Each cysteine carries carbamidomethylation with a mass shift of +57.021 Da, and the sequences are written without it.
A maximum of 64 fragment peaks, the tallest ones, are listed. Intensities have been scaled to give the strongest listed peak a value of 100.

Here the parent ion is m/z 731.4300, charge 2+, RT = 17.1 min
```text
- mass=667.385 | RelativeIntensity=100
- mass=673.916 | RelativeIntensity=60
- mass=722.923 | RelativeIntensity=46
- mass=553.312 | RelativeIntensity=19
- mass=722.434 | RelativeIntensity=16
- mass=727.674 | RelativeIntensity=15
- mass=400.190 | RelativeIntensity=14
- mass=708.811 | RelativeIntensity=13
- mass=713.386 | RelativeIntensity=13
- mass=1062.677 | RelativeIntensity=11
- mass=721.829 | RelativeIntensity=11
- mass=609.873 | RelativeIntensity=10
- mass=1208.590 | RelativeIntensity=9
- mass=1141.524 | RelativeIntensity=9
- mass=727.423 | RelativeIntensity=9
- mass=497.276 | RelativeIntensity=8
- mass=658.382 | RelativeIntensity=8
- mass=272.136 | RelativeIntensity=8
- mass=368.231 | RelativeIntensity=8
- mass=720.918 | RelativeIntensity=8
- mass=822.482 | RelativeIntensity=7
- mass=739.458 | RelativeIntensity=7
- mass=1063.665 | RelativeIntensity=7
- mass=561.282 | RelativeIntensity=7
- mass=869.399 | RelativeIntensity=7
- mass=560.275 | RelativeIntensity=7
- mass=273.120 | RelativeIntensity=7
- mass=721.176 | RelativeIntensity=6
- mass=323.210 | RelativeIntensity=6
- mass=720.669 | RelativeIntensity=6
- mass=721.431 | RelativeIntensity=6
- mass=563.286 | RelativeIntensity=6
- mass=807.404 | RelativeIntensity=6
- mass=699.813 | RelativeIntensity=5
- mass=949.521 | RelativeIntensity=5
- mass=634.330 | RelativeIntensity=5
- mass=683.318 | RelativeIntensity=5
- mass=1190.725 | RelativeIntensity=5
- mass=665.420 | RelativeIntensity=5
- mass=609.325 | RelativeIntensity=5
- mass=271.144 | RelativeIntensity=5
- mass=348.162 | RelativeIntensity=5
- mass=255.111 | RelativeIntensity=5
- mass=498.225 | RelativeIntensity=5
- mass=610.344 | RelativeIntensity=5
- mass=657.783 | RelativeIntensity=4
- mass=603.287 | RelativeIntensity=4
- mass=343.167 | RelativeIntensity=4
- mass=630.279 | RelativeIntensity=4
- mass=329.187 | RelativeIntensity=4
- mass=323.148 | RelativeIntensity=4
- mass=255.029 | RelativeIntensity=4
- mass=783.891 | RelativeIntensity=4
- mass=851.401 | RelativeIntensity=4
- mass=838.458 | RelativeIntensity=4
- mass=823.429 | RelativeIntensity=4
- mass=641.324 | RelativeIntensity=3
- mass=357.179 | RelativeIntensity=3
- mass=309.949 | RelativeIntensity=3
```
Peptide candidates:
#1 DRQPLIPERPIK (confidence 99%)
Calculated mass: 1460.8463 Da; Error: -0.6 ppm; Cleavages seen: 7 of 11; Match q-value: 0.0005; Protein match: NADH-quinone oxidoreductase subunit C (nuoC, Q1D8S6); Location: 133-144; Stretches of unproven order: P4-I6, P7-E8, P10-I11
Peak assignments: 255.111: b2-NH3 | 272.136: b2 | 400.190: b3 | 553.312: b9^2+ | 658.382: b11^2+ | 673.916: y11^2+ | 721.431: y6-H2O | 722.434: p-H2O^2+ | 722.923: p-NH3^2+ | 739.458: y6 | 949.521: b8 | 1062.677: y9 | 1190.725: y10

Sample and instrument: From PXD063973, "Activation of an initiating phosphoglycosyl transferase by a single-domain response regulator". Taxon: Myxococcus xanthus DK 1622. Protein cleavage by trypsin. The instrument was Orbitrap Exploris 480, and the fragmentation method was HCD.